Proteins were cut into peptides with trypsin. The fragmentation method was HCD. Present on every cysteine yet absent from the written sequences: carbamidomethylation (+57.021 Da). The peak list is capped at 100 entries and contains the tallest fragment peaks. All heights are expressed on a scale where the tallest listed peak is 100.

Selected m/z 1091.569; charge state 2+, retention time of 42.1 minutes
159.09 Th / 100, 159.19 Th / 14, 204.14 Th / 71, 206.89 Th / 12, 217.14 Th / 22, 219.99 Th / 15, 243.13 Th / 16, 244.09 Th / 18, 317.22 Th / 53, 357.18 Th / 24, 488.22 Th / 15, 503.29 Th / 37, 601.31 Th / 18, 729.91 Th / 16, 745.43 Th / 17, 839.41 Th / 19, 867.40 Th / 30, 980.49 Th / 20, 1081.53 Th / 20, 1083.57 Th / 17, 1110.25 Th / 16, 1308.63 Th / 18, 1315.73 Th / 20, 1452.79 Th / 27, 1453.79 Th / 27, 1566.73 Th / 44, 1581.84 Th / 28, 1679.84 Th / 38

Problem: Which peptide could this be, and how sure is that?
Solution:
1. MIENIEHLTNLEELWLGK 99%

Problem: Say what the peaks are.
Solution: 204.14 is y2; 317.22 is y3; 503.29 is y4; 745.43 is y6; 1315.73 is y11; 1452.79 is y12; 1581.84 is y13; 488.22 is b4; 601.31 is b5; 867.40 is b7; 980.49 is b8; 1081.53 is b9; 1566.73 is b13; 1679.84 is b14; 217.14 is a2; 243.13 is int(IE); 244.09 is int(EN); 159.09 is immonium W; 1453.79 is y12 M+1

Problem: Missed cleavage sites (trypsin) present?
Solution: No.

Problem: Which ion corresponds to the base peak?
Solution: The m/z 159.09 peak is immonium W, meaning the immonium ion of tryptophan.

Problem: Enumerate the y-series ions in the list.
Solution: y2, y3, y4, y6, y11, y12 and y13.